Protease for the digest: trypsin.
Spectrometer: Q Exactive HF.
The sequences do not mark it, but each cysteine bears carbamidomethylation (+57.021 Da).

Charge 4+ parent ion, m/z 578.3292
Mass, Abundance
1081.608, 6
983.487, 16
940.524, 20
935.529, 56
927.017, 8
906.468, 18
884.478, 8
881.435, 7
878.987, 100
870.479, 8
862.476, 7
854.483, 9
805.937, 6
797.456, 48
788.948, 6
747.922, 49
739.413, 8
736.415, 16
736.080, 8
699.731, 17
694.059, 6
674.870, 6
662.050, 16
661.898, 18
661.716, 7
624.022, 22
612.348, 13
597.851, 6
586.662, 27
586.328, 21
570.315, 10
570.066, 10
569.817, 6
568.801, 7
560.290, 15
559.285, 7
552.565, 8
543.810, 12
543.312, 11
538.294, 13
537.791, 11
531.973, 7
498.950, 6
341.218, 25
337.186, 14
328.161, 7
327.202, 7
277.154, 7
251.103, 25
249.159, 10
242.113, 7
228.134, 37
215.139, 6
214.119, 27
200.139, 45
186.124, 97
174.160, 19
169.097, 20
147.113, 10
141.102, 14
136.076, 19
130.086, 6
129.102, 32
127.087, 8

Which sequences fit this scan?
1. NVNLIYVGDKLQVNKHQTVK (prob. 99%)

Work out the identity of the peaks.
[(129.102, "y1-H2O"), (130.086, "y1-NH3"), (136.076, "imm Y"), (147.113, "y1"), (186.124, "a2"), (200.139, "int(NL-CO)"), (214.119, "b2"), (228.134, "int(NL)"), (249.159, "int(IY-CO)"), (277.154, "int(IY)"), (327.202, "int(VNL)"), (328.161, "b3"), (341.218, "int(NLI)"), (498.950, "y13³⁺"), (531.973, "y14³⁺"), (586.328, "y15³⁺"), (586.662, "y15³⁺ M+1"), (597.851, "y10²⁺"), (612.348, "y5"), (624.022, "y16³⁺"), (661.716, "y17³⁺"), (661.898, "y11²⁺"), (662.050, "y17³⁺ M+1"), (699.731, "y18³⁺"), (739.413, "y13-NH3²⁺"), (747.922, "y13²⁺"), (788.948, "y14-NH3²⁺"), (797.456, "y14²⁺"), (854.483, "y7"), (870.479, "y15-NH3²⁺"), (878.987, "y15²⁺"), (927.017, "y16-NH3²⁺"), (935.529, "y16²⁺"), (1081.608, "y9")]

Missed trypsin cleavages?
The missed-cleavage count is 2, with no cut after K10 and K15.

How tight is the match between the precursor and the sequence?
Calculated m/z: 578.3287; error: +0.9 ppm.

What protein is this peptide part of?
Aggregation promoting factor (NAB2_0902, A0AAW3RHY4, Lactiplantibacillus plantarum), residues 59 to 78; number of other genes with the same peptide: 3.

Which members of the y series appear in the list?
y1, y5, y7, y9, y10, y11, y13, y14, y15, y16, y17 and y18.